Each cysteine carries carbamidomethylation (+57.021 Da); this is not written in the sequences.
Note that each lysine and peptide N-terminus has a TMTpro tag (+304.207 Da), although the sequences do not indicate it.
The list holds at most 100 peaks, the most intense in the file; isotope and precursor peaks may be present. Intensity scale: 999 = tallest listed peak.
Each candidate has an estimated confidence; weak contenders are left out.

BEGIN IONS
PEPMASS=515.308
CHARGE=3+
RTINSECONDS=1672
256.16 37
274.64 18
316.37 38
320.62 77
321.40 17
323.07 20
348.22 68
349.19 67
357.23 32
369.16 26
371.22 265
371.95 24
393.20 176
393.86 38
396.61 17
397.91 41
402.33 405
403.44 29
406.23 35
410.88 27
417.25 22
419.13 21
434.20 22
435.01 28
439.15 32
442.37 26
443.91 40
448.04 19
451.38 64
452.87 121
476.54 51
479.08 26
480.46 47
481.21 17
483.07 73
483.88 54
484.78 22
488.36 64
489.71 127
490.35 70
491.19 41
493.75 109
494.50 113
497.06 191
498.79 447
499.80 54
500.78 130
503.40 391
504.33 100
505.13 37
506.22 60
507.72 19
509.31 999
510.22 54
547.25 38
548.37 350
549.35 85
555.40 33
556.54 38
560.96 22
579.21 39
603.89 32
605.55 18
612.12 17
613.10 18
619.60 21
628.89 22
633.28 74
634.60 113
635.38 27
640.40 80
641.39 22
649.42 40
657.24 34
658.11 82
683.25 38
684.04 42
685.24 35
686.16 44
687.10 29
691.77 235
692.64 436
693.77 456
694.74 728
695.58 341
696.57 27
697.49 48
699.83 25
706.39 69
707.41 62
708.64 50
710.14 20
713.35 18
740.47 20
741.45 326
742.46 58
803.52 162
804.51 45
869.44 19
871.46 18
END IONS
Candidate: TPHTPGTPK (almost certain)
Formula: C57[13C]14H116N14[15N]4O19 | Backbone bonds with an ion: 8 of 8 | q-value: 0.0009 | Protein: Microtubule-associated protein 2 (MAP2, P11137) | Position in protein: 1625-1633 | Residues whose order the peaks leave open: none
Interpreted peaks: [(371.22, "b4 2+"), (402.33, "y5 2+"), (406.23, "b1"), (451.38, "y1"), (452.87, "y6 2+"), (489.71, "b7-H2O 2+"), (498.79, "b7 2+"), (503.40, "b2"), (504.33, "b2 M+1"), (509.31, "parent-H2O 3+"), (548.37, "y2"), (549.35, "y2 M+1"), (640.40, "b3"), (641.39, "b3 M+1"), (649.42, "y3"), (706.39, "y4"), (741.45, "b4"), (742.46, "b4 M+1"), (803.52, "y5"), (804.51, "y5 M+1")]

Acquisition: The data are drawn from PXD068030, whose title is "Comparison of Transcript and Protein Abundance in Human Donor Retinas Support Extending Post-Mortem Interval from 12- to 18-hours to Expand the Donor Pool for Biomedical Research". The biological source of the sample is Homo sapiens. The sample: material: retina (macular punch inferior to fovea); mixed in multiplex: post-mortem interval 12 h and 18 h, 7 donors; fraction: high pH fraction 28% acetonitrile. Proteins were cut into peptides with trypsin. Setup: Orbitrap Eclipse, CID. Fragments were measured at unit resolution, so match them within 0.5 m/z.